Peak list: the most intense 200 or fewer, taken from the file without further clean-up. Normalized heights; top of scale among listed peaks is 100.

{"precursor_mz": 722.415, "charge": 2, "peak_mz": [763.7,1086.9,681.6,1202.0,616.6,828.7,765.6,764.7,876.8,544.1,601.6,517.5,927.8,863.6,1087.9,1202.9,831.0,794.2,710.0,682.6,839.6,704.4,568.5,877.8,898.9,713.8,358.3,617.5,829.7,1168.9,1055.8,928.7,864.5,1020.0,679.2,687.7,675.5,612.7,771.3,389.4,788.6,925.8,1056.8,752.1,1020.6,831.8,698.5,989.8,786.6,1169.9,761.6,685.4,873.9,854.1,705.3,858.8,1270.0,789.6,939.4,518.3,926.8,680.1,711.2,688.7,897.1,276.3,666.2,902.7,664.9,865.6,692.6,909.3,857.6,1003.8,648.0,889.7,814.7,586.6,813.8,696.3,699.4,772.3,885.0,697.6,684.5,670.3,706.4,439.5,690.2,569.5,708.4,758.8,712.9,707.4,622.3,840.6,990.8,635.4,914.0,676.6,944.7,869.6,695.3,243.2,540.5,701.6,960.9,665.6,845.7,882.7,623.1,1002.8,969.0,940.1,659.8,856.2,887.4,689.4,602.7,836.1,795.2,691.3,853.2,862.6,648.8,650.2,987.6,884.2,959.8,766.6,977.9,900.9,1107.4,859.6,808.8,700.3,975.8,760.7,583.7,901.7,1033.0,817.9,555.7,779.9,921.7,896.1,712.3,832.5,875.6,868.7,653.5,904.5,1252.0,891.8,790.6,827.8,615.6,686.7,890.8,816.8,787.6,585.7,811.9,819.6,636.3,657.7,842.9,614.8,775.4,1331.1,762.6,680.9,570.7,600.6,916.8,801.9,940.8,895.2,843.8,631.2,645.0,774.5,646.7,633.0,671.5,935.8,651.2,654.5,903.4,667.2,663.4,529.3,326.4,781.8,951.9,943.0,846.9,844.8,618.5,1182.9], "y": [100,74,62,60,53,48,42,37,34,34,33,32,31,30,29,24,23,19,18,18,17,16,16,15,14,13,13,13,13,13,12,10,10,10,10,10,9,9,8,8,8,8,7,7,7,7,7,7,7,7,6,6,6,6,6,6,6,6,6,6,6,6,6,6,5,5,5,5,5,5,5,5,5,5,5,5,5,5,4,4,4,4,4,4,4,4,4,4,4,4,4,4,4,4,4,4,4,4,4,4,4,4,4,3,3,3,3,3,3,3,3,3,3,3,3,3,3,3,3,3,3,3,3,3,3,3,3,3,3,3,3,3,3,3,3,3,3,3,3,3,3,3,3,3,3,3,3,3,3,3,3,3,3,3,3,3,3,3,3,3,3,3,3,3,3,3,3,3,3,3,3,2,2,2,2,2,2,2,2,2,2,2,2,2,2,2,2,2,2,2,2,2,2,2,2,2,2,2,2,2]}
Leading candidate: IEDPLLFVQITR, 0.99
Modified residues: none; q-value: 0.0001; Precursor neutral mass: 1442.815 Da; Residues whose order the peaks leave open: I1-E2, T11-R12
Fragment assignments: 276.3 y2 | 358.3 b3 | 389.4 y3 | 517.5 y4 | 518.3 y4+i | 544.1 y9^2 | 568.5 b5 | 569.5 b5+i | 601.6 y10^2 | 616.6 y5 | 617.5 y5+i | 681.6 b6 | 682.6 b6+i | 713.8 parent-H2O^2 | 763.7 y6 | 764.7 y6+i | 828.7 b7 | 829.7 b7+i | 876.8 y7 | 877.8 y7+i | 927.8 b8 | 928.7 b8+i | 989.8 y8 | 990.8 y8+i | 1055.8 b9 | 1056.8 b9+i | 1086.9 y9 | 1087.9 y9+i | 1168.9 b10 | 1169.9 b10+i | 1202.0 y10 | 1202.9 y10+i

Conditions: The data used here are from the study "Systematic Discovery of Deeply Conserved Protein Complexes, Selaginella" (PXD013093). The origin of the sample is Selaginella moellendorffii. Enzyme used for proteolysis: trypsin. What were the spectra measured on? Orbitrap Fusion Lumos. Expect fragment mass errors of up to 0.5 m/z.